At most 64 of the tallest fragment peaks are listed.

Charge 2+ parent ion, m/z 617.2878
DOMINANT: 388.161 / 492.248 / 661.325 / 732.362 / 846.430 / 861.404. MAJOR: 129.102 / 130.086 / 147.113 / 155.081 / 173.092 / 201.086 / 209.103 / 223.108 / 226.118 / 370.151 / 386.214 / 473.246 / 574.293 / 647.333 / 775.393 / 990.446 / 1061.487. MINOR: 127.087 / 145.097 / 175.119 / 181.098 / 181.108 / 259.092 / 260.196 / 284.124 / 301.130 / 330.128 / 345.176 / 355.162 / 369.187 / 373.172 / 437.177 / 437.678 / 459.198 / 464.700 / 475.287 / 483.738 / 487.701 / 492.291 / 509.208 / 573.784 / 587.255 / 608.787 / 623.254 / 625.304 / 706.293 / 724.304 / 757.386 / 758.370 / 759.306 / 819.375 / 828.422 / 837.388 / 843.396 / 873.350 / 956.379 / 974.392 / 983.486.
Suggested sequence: ATAEEASTSPGGR
Match confidence: firm
Modifications: none; Molecular formula: C48H80N16O22; Theoretical neutral mass: 1232.5633 Da; Share of listed intensity explained: 39%; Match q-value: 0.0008; From protein: UDENN domain-containing protein (AXG93_763s1430, A0A176WPT7); Protein positions: 220-232; Species: Marchantia polymorpha
Interpreted peaks: 175.119 = y(1), 386.214 = y(4), 473.246 = y(5), 574.293 = y(6), 661.325 = y(7), 732.362 = y(8), 861.404 = y(9), 990.446 = y(10), 1061.487 = y(11), 173.092 = b(2), 373.172 = b(4), 369.187 = y(4)-NH3, 843.396 = y(9)-H2O, 155.081 = b(2)-H2O, 226.118 = b(3)-H2O, 355.162 = b(4)-H2O, 145.097 = a(2), 345.176 = a(4), 330.128 = AEE internal
Further peaks fit a co-eluting peptide: SYHAQGDNTLK, charge 2, m/z 617.29; its peaks: 147.113 = y(1), 260.196 = y(2), 388.161 = b(3), 459.198 = b(4), 475.287 = y(4), 587.255 = b(5), 647.333 = y(6), 759.306 = b(7), 775.393 = y(7), 846.430 = y(8), 873.350 = b(8), 974.392 = b(9), 983.486 = y(9)

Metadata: Sample species: Marchantia polymorpha. Peptides were produced with trypsin as the protease. The measurements used Orbitrap Exploris 480 as the mass spectrometer and HCD for fragmentation.